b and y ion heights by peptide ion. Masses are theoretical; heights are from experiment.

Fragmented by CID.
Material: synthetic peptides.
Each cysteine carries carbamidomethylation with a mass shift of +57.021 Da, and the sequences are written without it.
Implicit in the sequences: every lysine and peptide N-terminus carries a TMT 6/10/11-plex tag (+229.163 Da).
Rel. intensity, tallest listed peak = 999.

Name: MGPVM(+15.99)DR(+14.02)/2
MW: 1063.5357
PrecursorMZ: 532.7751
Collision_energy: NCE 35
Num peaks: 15
189.135 400 y1
275.636 10 y4²⁺
304.162 120 y2
324.163 20 y5²⁺
352.673 80 y6²⁺
361.211 90 b1
418.232 90 b2
451.197 50 y3
515.285 999 b3
550.265 20 y4
614.353 50 b4
647.318 70 y5
704.340 130 y6
761.389 50 b5
876.416 240 b6

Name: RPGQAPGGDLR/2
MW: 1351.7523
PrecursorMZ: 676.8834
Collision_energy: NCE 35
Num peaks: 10
288.203 609 y2
386.271 70 b1
533.286 80 b9²⁺
589.828 20 b10²⁺
614.326 20 y6
739.441 20 b5
950.537 20 b8
967.496 170 y10
1065.564 999 b9
1178.648 30 b10

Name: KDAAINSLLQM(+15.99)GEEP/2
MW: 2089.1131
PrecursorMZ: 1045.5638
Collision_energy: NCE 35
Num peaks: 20
579.848 20 b7²⁺
587.428 20 b1
636.390 30 b8²⁺
692.932 60 b9²⁺
702.455 110 b2
706.271 10 y6
756.961 170 b10²⁺
773.492 20 b3
830.479 100 b11²⁺
844.529 40 b4
858.990 30 b12²⁺
923.511 270 b13²⁺
957.613 100 b5
988.032 999 b14²⁺
1019.471 10 y9
1071.656 40 b6
1158.688 20 b7
1271.772 70 b8
1384.856 120 b9
1512.915 60 b10

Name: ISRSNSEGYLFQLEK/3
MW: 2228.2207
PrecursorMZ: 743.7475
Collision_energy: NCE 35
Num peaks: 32
293.697 20 b3²⁺
343.254 40 b1
376.276 340 y1
394.235 20 b5²⁺
430.286 20 b2
437.751 20 b6²⁺
502.272 230 b7²⁺
505.318 470 y2
530.783 90 b8²⁺
586.387 20 b3
612.315 589 b9²⁺
618.402 579 y3
668.857 869 b10²⁺
673.419 20 b4
678.374 10 y9²⁺
721.890 80 y10²⁺
746.461 10 y4
787.462 10 b5
806.420 999 b12²⁺
862.962 370 b13²⁺
874.494 20 b6
893.529 350 y5
927.483 260 b14²⁺
943.994 100 y14²⁺
1003.537 40 b7
1006.613 90 y6
1060.558 50 b8
1169.677 10 y7
1223.622 100 b9
1226.698 80 y8
1336.706 90 b10
1483.774 40 b11

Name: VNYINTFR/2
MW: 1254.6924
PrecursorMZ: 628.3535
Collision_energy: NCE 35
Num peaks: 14
322.187 30 y2
329.239 70 b1
423.235 20 y3
443.282 50 b2
464.238 20 y7²⁺
537.278 40 y4
606.345 999 b3
650.362 40 y5
719.429 150 b4
813.425 50 y6
833.472 120 b5
927.468 230 y7
934.520 120 b6
1081.588 120 b7